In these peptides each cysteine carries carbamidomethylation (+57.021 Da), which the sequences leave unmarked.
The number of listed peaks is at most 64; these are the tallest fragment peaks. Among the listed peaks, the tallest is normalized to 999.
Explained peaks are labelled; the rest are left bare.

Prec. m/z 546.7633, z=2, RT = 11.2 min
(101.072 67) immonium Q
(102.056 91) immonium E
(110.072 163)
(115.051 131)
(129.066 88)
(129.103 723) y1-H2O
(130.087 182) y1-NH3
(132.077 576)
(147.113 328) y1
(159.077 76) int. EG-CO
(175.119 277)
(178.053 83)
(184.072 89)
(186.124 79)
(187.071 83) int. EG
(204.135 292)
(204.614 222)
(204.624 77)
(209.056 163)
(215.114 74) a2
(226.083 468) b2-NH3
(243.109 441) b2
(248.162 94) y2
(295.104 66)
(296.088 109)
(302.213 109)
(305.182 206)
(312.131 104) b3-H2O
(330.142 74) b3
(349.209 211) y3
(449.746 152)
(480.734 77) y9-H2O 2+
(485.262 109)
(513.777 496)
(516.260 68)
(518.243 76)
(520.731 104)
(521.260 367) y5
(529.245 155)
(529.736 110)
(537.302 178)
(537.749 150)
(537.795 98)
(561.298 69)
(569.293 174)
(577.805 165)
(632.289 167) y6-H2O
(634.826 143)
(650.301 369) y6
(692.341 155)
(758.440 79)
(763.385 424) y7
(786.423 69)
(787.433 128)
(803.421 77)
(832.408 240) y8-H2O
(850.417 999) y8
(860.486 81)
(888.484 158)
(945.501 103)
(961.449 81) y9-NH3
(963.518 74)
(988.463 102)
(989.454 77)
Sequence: NQSLEGDTTK (high, 99%)
Calculated monoisotopic mass: 1091.5095 Da
Error: +2.3 ppm
Matched intensity: 49%
Backbone bonds with an ion: 7 of 9
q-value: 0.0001
Observed mass: 1091.512 Da
Order not fixed by the main ion series: N1-Q2, G6-D7

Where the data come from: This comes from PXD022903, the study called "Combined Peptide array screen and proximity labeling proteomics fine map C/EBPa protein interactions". The origin of the sample is Homo sapiens. Experimental condition: strain: NB4; material: cells; genotype: BirA* ligase only (control); extract: neutravidin pulldown of biotinylated proteins; method: BioID, label-free DDA, Q Exactive HF-X. Enzyme: trypsin. Peptides were fragmented with HCD.